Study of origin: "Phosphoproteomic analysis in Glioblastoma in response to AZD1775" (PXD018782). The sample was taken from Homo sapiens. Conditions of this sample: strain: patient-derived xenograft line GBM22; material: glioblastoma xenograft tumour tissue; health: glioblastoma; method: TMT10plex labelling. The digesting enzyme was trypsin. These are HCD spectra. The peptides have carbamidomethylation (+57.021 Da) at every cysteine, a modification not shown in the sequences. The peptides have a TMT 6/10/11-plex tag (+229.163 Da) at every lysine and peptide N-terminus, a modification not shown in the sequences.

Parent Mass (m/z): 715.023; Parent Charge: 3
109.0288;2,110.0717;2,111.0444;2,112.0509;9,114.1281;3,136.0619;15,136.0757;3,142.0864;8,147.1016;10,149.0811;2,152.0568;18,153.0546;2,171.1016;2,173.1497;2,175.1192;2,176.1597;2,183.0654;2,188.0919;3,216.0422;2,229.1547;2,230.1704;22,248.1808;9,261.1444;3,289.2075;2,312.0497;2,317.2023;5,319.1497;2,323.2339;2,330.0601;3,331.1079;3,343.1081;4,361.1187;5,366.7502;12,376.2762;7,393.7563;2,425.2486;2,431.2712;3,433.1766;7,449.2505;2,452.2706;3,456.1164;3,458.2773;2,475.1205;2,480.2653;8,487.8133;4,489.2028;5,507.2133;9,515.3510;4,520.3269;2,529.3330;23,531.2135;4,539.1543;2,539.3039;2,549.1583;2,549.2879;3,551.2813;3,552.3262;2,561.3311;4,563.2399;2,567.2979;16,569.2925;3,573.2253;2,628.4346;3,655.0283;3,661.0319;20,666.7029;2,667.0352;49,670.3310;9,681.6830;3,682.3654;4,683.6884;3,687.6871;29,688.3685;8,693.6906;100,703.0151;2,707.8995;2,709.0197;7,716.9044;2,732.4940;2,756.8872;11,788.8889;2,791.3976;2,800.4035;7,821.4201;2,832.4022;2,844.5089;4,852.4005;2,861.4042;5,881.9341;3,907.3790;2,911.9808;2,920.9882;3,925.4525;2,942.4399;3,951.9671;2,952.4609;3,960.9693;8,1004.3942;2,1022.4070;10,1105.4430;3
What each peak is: y(1) +K = 376.2762; y(3)^2 +IR = 323.2339; y(4) +S = 732.4940; y(4)^2 = 366.7502; y(5)^2 +E = 431.2712; y(6)^2 +L = 487.8133; y(7)^2 +M[Oxidation] = 561.3311; y(10)^2 +PY[Phospho]D = 788.8889; y(11)^2 +S = 832.4022; b(1) +S = 317.2023; b(2) +Y = 480.2653; b(3) +S = 567.2979; b(5) +PY[Phospho] = 907.3790; b(6) +D = 1022.4070; y(2)-NH3 = 515.3510; y(3)-NH3 = 628.4346; y(5)-NH3 = 844.5089; y(7)-CH4SO^2 = 529.3330; y(7)-H2O^2 = 552.3262; y(10)-CH4SO^2 = 756.8872; y(11)-CH4SO^2 = 800.4035; b(3)-H2O = 549.2879; b(6)-H2O = 1004.3942; b(7)-CH4SO = 1105.4430; a(1) = 289.2075; a(2) = 452.2706; a(3) = 539.3039; prec-H3PO4^3 = 682.3654; prec-CH4SO^3 = 693.6906; prec-H2O^3 = 709.0197; Imm-Y = 136.0757; Imm-Y(ph) = 216.0422; whole tag = 230.1704
Proposed sequence: SYSPY[Phospho]DM[Oxidation]LESIRK, 0.99
Chemical formula: C86[13C]8H150N19[15N]2O31PS; Theoretical neutral mass: 2142.0474 Da; Explained intensity: 46%; Bonds covered: 10 of 12; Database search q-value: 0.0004; Precursor neutral mass: 2142.047 Da